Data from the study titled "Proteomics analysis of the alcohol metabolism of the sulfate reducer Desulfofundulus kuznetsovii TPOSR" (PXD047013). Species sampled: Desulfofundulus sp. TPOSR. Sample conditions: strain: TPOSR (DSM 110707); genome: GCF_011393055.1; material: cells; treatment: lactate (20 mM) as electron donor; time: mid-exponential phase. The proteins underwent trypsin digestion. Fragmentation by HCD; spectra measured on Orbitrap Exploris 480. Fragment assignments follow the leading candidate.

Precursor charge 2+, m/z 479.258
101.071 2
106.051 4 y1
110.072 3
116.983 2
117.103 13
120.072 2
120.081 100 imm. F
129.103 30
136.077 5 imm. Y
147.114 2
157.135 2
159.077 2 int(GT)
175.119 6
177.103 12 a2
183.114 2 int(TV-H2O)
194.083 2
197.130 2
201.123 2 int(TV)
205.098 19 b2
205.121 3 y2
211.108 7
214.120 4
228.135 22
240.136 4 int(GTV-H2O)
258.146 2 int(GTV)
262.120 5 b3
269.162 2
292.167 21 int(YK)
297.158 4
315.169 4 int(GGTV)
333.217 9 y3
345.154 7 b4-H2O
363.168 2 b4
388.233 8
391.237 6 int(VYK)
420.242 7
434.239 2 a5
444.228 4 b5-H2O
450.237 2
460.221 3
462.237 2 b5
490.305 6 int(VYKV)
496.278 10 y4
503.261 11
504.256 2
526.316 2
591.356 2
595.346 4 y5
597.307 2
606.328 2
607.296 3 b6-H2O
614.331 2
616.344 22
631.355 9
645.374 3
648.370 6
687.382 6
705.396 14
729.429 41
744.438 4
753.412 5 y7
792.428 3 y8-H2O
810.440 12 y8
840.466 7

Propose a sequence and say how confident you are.
FGGTVYKVS
Reliability: 99%

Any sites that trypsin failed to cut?
Yes, 1; the enzyme did not cut after K7.

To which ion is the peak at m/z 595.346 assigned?
What appears at m/z 595.346 is y5, namely the last 5 residues (VYKVS), charge 1+.

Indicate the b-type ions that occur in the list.
b2, b3, b4 and b5.